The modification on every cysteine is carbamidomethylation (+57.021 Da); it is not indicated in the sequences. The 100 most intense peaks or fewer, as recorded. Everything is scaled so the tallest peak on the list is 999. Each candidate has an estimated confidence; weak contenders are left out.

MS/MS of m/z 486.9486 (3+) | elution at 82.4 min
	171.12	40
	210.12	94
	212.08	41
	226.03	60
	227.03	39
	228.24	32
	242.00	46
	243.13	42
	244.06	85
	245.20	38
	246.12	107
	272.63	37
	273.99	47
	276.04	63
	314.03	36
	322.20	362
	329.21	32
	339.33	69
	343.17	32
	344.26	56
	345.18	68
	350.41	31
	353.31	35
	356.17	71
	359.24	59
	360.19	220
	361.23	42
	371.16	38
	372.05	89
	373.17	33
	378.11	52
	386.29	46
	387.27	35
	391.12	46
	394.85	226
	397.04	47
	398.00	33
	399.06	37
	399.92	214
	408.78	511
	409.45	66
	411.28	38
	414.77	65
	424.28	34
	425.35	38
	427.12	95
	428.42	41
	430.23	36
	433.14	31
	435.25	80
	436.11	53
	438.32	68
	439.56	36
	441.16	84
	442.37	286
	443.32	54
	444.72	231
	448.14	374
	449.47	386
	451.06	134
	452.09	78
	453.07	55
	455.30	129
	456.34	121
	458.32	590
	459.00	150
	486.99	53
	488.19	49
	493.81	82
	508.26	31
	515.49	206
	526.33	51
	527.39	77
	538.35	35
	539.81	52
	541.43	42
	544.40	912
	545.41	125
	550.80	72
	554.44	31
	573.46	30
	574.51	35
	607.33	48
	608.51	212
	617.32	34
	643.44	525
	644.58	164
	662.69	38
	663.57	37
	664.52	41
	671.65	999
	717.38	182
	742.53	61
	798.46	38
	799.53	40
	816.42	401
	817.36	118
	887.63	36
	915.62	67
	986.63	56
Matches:
* DQKTPFVVALNKV, 0.99
PTMs: none; Calculated mass: 1457.8242 Da; Precursor error: -0.2 ppm; Bond coverage: 7 of 12; Protein match: Eukaryotic translation initiation factor 5B (SPAC56F8.03, Q10251); Order taken from the database: D1-Q2, K3-F6, A9-L10
Fragment matches: 244.06 [b2], 246.12 [y2], 322.20 [y6^2], 360.19 [y3], 361.23 [y3 iso1], 372.05 [y7^2 or b3], 408.78 [b7^2], 448.14 [b12^3], 449.47 [b8-H2O^2], 455.30 [y4-H2O or b4-H2O], 458.32 [b8^2], 493.81 [y9^2 or b9^2], 526.33 [y5-H2O], 544.40 [y5], 545.41 [y5 iso1], 608.51 [y11^2], 643.44 [y6], 644.58 [y6 iso1], 671.65 [b12^2], 717.38 [b6], 742.53 [y7], 816.42 [b7], 817.36 [b7 iso1]

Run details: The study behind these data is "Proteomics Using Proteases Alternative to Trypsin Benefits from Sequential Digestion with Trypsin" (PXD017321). Sample: Schizosaccharomyces pombe OY26. Recorded for this sample: strain: oy26; material: whole cell lysate; extract: in-gel digest with AspN. The protease here was Asp-N. Instrument used: LTQ Orbitrap Elite. Fragmentation used: CID. Fragment tolerance: 0.5 m/z.